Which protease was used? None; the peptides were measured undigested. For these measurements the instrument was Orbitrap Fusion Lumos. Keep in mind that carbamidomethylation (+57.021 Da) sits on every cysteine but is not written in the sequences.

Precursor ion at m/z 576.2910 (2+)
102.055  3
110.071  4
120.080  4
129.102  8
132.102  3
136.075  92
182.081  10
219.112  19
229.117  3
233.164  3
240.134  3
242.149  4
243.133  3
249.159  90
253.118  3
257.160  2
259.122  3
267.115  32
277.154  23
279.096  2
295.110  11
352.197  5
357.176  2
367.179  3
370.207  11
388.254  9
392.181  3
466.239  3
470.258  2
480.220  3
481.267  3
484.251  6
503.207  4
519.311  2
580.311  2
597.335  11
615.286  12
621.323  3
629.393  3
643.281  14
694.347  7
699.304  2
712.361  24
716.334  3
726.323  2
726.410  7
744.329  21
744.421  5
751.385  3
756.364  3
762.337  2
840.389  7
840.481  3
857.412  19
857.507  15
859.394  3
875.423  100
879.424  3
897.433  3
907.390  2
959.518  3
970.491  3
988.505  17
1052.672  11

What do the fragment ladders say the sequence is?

The precursor at m/z 576.2910 with charge 2+ has a neutral mass of 1150.567 Da.

Starting from water plus a proton (19.018), the y series reads from the C-terminus:
y1 132.102: +113.084 = L/I
y3 370.207: +238.105 = a gap that could be H + T
y4 484.251: +114.044 = N
y5 597.335: +113.084 = L/I
y6 712.361: +115.026 = D
y7 875.423: +163.062 = Y
y8 988.505: +113.082 = L/I
Intact peptide (MH+) less the final y ion: 163.07 = Y

Together the steps give YLYDLN[238.105 Da]L, with each open stretch written as its mass. Read L as L or I.

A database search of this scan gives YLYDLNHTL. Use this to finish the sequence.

HT weighs 238.107, for the gap of 238.105.
Calculated mass 1150.566 Da; observed 1150.567 Da.

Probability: 99%
Explained peaks: y1 132.102, y3 370.207, y4 484.251, y5 597.335, y6 712.361, y7 875.423, y8 988.505, b2 277.154, y3-18 352.197, y4-18 466.239, y5-17 580.311, y6-18 694.347, y7-18 857.412, y8-18 970.491, a2 249.159, internal DL 229.117, internal YD 279.096, internal LYD 392.181, internal DLNH 480.220, imm H 110.071, imm Y 136.075